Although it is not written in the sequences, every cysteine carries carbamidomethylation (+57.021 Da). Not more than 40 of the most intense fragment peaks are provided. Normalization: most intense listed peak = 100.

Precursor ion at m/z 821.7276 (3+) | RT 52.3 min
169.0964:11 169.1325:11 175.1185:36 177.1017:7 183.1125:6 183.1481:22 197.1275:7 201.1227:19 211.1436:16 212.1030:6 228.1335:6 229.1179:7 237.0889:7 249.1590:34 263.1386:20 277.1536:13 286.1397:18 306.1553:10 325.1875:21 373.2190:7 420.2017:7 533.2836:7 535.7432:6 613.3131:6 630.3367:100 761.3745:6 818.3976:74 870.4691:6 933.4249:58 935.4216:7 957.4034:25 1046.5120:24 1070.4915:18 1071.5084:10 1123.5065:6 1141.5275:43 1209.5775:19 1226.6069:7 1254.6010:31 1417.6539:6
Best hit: GFNLDHGTDLALYLDGMPLNMR, high
Molecular formula: C108H167N29O33S2
Calculated mass: 2462.1723 Da
Mass error: -4.6 ppm
Bonds covered: 13 of 21
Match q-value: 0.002
Measured neutral mass: 2462.161 Da
Assigned peaks:
169.0964 11 ?
169.1325 11 ?
175.1185 36 y1+
177.1017 7 a2+
183.1125 6 ?
183.1481 22 internal-PL-CO
197.1275 7 ?
201.1227 19 internal-LD-CO
211.1436 16 internal-PL
212.1030 6 ?
228.1335 6 internal-NL
229.1179 7 internal-LD
237.0889 7 ?
249.1590 34 internal-LY-CO
263.1386 20 ?
277.1536 13 internal-LY
286.1397 18 internal-LDG
306.1553 10 y2+
325.1875 21 internal-PLN
373.2190 7 ?
420.2017 7 y3+
533.2836 7 y4+
535.7432 6 b10++
613.3131 6 y5-NH3+
630.3367 100 y5+
761.3745 6 y6+
818.3976 74 y7+
870.4691 6 ?
933.4249 58 y8+
935.4216 7 ?
957.4034 25 b9+
1046.5120 24 y9+
1070.4915 18 b10+
1071.5084 10 ?
1123.5065 6 b11-H2O+
1141.5275 43 b11+
1209.5775 19 y10+
1226.6069 7 a12+
1254.6010 31 b12+
1417.6539 6 b13+

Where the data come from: Conditions of this sample: organism: bioreactor microbial community (Methylocystis, Pseudoxanthomonas, Meiothermus); treatment: methane with selenate as electron acceptor. Digestion of the proteins employed trypsin. Instrument: Q Exactive Plus, HCD.